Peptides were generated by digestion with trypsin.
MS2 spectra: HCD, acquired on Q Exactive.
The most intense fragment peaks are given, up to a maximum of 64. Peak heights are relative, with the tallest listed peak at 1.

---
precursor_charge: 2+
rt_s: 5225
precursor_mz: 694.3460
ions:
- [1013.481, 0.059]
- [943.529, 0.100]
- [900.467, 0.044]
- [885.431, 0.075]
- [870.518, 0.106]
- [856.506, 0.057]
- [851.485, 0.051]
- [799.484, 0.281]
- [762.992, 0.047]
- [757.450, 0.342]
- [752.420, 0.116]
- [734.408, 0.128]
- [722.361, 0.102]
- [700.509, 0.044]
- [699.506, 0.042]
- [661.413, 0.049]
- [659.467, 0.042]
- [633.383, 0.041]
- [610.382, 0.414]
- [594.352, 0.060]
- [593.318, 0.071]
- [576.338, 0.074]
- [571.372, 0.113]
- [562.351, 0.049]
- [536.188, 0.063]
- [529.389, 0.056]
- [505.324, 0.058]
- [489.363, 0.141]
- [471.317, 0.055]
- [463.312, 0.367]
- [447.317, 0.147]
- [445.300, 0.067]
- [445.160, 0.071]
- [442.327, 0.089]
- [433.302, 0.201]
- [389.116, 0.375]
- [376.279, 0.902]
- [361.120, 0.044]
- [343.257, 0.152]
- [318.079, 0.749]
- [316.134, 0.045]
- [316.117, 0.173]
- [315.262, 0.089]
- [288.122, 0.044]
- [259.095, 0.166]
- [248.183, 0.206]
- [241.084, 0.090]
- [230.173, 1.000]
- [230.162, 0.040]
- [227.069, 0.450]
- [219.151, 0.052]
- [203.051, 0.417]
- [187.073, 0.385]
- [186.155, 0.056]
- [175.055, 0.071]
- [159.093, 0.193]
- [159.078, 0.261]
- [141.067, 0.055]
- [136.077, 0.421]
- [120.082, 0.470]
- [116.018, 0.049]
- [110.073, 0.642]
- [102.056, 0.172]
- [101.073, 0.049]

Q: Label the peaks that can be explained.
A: 376.279 y1; 463.312 y2; 610.382 y3; 757.450 y4; 943.529 y5; 187.073 b2; 316.117 b3; 445.160 b4; 445.300 y2-H2O; 159.078 a2; 288.122 a3; 102.056 imm E; 120.082 imm F; 159.093 imm W; 230.173 tag ion

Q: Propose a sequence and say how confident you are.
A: DAEEWFFSK(tmt), near certain

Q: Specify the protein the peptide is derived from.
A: Keratin, type I cytoskeletal 14 (Krt14, Q61781, Mus musculus), residues 307 to 315.

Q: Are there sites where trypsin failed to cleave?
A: The peptide contains none.

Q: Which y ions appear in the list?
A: y1, y2, y3, y4 and y5.

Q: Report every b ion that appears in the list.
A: b2, b3 and b4.